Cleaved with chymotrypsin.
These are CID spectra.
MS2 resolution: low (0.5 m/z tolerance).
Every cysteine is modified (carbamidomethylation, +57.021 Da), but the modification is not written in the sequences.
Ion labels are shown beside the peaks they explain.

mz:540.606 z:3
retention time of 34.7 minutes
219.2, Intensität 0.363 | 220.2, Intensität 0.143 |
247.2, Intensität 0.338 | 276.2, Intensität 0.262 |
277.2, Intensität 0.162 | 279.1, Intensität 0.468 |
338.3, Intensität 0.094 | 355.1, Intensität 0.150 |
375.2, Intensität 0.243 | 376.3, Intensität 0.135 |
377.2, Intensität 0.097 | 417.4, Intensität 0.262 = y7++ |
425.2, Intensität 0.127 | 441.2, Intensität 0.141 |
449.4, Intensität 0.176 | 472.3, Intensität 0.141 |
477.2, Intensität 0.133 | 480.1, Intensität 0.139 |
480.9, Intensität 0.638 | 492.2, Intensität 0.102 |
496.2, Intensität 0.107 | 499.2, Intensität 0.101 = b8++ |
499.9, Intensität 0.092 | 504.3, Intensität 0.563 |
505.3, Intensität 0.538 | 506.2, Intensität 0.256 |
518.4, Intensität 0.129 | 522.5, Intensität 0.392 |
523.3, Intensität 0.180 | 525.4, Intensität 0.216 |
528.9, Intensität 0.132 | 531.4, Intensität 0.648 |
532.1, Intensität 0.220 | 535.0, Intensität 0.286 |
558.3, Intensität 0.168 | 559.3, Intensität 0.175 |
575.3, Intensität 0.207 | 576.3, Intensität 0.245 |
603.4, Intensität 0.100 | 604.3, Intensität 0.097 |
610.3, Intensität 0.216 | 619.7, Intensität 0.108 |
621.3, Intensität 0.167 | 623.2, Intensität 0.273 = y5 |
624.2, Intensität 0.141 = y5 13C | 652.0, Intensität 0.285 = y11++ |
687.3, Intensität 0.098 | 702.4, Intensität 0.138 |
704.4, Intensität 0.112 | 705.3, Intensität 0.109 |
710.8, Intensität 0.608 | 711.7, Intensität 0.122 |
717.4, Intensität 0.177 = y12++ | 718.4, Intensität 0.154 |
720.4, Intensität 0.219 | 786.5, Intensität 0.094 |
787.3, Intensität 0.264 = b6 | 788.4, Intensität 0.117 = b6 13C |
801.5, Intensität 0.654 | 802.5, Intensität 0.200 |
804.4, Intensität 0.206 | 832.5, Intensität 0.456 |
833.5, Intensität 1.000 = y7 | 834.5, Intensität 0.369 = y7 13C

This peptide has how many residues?
13 residues.

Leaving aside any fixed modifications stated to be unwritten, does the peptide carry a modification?
No, none to report.

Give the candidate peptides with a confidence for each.
#1 WMQRGQPLSPEKY (high)